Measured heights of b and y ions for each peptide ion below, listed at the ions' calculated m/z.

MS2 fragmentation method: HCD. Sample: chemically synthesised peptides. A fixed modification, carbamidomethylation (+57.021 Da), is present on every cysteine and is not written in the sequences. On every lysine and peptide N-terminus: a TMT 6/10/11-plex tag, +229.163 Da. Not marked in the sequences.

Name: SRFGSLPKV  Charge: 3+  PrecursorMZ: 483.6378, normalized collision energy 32
572.397 100 "y3"
286.702 41 "y3++"
439.258 27 "b6++"
382.716 22 "b5++"
475.344 19 "y2"
237.155 15 "b2++"
487.785 7 "b7++"
473.303 6 "b2"
685.481 6 "y4"
877.509 6 "b6"
415.271 5 "y6++"
339.200 4 "b4++"
118.086 3 "y1"
343.244 3 "y4++"
764.425 3 "b5"
829.534 3 "y6"
976.603 3 "y7"
310.690 2 "b3++"
317.202 2 "b1"
772.513 2 "y5"
566.856 1 "y8++"
677.393 1 "b4"

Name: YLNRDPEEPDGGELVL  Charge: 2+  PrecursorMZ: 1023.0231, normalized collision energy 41
729.857 100 "b10++"
393.234 77 "b1"
891.489 73 "b5"
623.817 68 "b8++"
786.878 51 "b12++"
851.400 47 "b13++"
506.318 43 "b2"
620.361 28 "b3"
231.170 22 "y2"
758.367 22 "b11++"
776.462 19 "b4"
1246.627 18 "b8"
1117.584 17 "b7"
1458.706 13 "b10"
672.343 12 "b9++"
132.102 8 "y1"
1701.792 6 "b13"
907.942 3 "b14++"
1515.728 3 "b11"
799.420 2 "y8"
1572.749 2 "b12"

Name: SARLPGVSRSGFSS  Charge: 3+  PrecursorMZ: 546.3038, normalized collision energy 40
272.674 100 "b3++"
980.480 46 "y10"
193.082 29 "y2"
883.427 24 "y9"
388.239 23 "b2"
106.050 19 "y1"
727.337 16 "y7"
317.202 11 "b1"
455.787 11 "b7++"
490.743 10 "y10++"
329.216 8 "b4++"
406.253 7 "b6++"
826.405 7 "y8"
1093.564 7 "y11"
660.855 6 "y13++"
544.340 3 "b3"
547.285 3 "y11++"
340.150 2 "y3"
649.381 2 "b11++"
625.336 1 "y12++"

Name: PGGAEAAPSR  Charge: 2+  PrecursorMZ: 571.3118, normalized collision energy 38
783.420 100 "b7"
712.383 64 "b6"
175.119 61 "y1"
501.278 60 "y5"
641.346 56 "b5"
815.401 28 "y9"
359.204 22 "y3"
430.241 10 "y4"
512.303 10 "b4"
758.379 10 "y8"
384.244 8 "b2"
441.266 7 "b3"
262.151 6 "y2"

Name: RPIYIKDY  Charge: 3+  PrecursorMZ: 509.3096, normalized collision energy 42
654.366 100 "y3"
386.271 70 "b1"
380.239 50 "b4++"
767.450 46 "y4"
759.471 35 "b4"
193.639 31 "b1++"
930.513 28 "y5"
872.556 24 "b5"
436.781 22 "b5++"
182.081 20 "y1"
297.108 16 "y2"
298.708 14 "b3++"
483.324 14 "b2"
1140.650 14 "y7"
615.410 7 "b6++"

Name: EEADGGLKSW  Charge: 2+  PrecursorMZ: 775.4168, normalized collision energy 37
674.319 100 "b4"
876.514 67 "y6"
488.255 52 "b2"
359.213 49 "b1"
629.856 45 "b8++"
649.387 27 "y3"
788.362 24 "b6"
673.372 22 "b9++"
559.292 18 "b3"
901.446 17 "b7"
991.541 13 "y7"
1062.578 12 "y8"
1191.621 12 "y9"
731.341 9 "b5"
205.097 7 "y1"
762.471 7 "y4"
819.493 7 "y5"

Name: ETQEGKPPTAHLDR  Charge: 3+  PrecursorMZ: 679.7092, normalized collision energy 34
566.324 100 "b6++"
175.119 84 "y1"
932.004 82 "b13++"
906.479 59 "y8"
660.883 33 "y10++"
749.419 25 "b10++"
717.362 20 "b4"
839.957 20 "y13++"
359.213 18 "b1"
453.743 15 "y8++"
817.949 15 "b11++"
809.426 9 "y7"
713.901 8 "b9++"
460.260 7 "b2"
588.319 7 "b3"
614.851 7 "b7++"
725.404 7 "y11++"
540.289 6 "y4"
1131.641 6 "b6"
611.326 5 "y5"
789.433 5 "y12++"
290.146 4 "y2"
632.372 4 "y9++"
774.383 4 "b5"
403.230 3 "y3"
405.217 3 "y7++"
874.491 2 "b12++"

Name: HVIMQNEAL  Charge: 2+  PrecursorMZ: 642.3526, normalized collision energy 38
579.382 100 "b3"
466.298 80 "b2"
710.422 48 "b4"
367.229 44 "b1"
419.744 24 "b5++"
838.481 21 "b5"
476.765 18 "b6++"
132.102 12 "y1"
541.287 11 "b7++"
355.715 10 "b4++"
203.139 8 "y2"
952.524 7 "b6"
1081.566 4 "b7"

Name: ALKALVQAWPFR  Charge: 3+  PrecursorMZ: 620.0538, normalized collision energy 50
478.339 100 "b5++"
421.797 92 "b4++"
175.119 89 "y1"
301.207 74 "b1"
386.278 51 "b3++"
419.240 45 "y3"
527.873 44 "b6++"
414.291 37 "b2"
591.902 31 "b7++"
771.549 20 "b3"
605.319 15 "y4"
676.357 15 "y5"
842.586 14 "b4"
1087.605 12 "y9"
804.415 10 "y6"
903.484 9 "y7"
955.670 9 "b5"
322.187 7 "y2"
1016.568 7 "y8"
1054.739 5 "b6"
1182.797 3 "b7"
210.124 2 "y3++"
627.421 2 "b8++"

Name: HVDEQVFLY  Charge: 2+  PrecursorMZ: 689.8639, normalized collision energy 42
838.426 100 "b5"
710.367 69 "b4"
581.324 62 "b3"
419.716 43 "b5++"
367.229 42 "b1"
355.687 28 "b4++"
466.298 28 "b2"
937.494 18 "b6"
182.081 6 "y1"
295.165 5 "y2"
469.251 2 "b6++"
1084.562 2 "b7"

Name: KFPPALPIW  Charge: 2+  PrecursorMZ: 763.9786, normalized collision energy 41
500.323 100 "b5++"
587.428 76 "b1"
734.497 64 "b2"
999.639 40 "b5"
556.865 39 "b6++"
1112.723 19 "b6"
318.181 13 "y2"
205.097 11 "y1"
831.549 8 "b3"
415.234 7 "y3"
464.805 5 "b4++"
528.318 2 "y4"
605.392 2 "b7++"
793.461 2 "y7"
928.602 1 "b4"

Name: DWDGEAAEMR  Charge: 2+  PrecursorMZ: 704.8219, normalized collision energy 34
306.159 100 "y2"
763.340 81 "y7"
646.303 78 "b3"
1103.484 47 "b8"
175.119 40 "y1"
345.197 39 "b1"
832.367 32 "b5"
1064.447 29 "y9"
903.405 24 "b6"
974.442 24 "b7"
577.276 23 "y5"
1234.525 12 "b9"
878.367 10 "y8"
531.276 9 "b2"
703.325 7 "b4"
435.202 3 "y3"

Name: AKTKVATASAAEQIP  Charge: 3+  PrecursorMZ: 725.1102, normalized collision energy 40
909.059 100 "b12++"
809.019 95 "b10++"
773.500 88 "b9++"
844.537 87 "b11++"
116.071 67 "y1"
973.088 44 "b13++"
729.984 35 "b8++"
694.466 34 "b7++"
643.942 21 "b6++"
608.423 20 "b5++"
759.513 19 "b3"
558.889 12 "b4++"
229.155 7 "y2"
658.465 6 "b2"
301.207 5 "b1"